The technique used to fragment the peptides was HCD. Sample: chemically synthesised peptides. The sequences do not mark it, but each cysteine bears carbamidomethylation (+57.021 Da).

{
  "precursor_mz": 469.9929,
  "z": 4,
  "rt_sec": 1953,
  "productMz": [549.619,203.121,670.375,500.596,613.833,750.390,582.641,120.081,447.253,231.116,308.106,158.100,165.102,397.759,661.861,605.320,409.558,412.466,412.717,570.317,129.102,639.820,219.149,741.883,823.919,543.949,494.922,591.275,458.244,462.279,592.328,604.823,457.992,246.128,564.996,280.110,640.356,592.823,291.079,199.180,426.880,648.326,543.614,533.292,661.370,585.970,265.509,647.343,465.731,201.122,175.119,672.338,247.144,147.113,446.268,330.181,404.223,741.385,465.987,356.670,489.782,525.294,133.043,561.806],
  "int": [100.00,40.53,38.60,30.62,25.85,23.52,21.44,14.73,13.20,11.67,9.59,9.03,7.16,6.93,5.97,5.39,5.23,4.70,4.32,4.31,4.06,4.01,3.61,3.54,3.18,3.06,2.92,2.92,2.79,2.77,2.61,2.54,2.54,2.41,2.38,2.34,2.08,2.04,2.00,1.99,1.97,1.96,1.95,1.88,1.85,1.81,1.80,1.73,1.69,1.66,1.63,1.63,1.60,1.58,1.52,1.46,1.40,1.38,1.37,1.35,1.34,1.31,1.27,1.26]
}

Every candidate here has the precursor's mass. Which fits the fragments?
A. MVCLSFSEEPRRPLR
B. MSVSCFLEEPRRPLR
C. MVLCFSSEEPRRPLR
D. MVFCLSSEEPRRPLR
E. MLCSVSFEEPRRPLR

Candidate D: MVFCLSSEEPRRPLR. b and y ions matched in the spectrum: 9 for A, 5 for B, 11 for C, 15 for D and 5 for E.

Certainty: 99%
Ions assigned:
120.081  imm(F)
133.043  imm(C(cam))
175.119  y1
201.122  internal LS
203.121  a2
219.149  internal VF-28
231.116  b2
247.144  internal VF
265.509  y6^3+
280.110  internal FC-28
308.106  internal FC
397.759  y6^2+
409.558  y10^3+
412.466  y13^4+
412.717  y13^4+ 13C
447.253  y11^3+
462.279  y7^2+
500.596  y12^3+
549.619  y13^3+
561.806  y9-17^2+
570.317  y9^2+
582.641  y14^3+
604.823  y10-18^2+
605.320  y10-17^2+
613.833  y10^2+
661.370  y11-18^2+
661.861  y11-17^2+
670.375  y11^2+
741.385  y12-18^2+
741.883  y12-17^2+
750.390  y12^2+
823.919  y13^2+